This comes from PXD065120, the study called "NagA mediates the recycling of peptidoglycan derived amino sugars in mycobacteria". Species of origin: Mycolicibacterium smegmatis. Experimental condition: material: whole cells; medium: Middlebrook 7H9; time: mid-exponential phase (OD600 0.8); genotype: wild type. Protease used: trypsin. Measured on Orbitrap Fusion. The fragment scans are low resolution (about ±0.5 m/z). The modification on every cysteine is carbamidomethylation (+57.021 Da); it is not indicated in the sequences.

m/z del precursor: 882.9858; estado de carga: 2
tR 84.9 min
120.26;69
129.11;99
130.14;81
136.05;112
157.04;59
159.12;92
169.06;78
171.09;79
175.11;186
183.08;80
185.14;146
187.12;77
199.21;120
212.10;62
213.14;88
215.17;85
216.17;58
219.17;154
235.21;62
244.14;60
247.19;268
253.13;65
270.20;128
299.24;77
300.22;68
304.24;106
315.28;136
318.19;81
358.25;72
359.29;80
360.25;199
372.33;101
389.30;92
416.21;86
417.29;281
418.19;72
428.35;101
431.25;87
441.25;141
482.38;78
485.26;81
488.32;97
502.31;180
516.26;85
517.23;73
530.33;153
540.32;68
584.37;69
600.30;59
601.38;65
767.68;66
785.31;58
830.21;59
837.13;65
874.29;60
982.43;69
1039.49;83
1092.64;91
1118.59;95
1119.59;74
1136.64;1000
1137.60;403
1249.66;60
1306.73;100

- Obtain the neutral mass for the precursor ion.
  Subtract 1.00728 from the m/z and multiply the result by 2: 1763.957 Da.

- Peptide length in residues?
  Residue count: 18.

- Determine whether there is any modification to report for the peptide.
  Negative.

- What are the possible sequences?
  FVLVGLPGTPPPATGADR
Match probability: 0.99

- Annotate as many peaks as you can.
  1136.64 -> y12, 1137.60 -> y12 M+1, 247.19 -> b2, 360.25 -> b3, 175.11 -> y1, 502.31 -> y5-NH3, 219.17 -> a2, 441.25 -> b4-H2O or y9(2+), 1306.73 -> y14, 488.32 -> a5, 1118.59 -> y12-H2O, 431.25 -> a4, 516.26 -> b5, 1039.49 -> y11, 982.43 -> y10, 601.38 -> a6, 1249.66 -> y13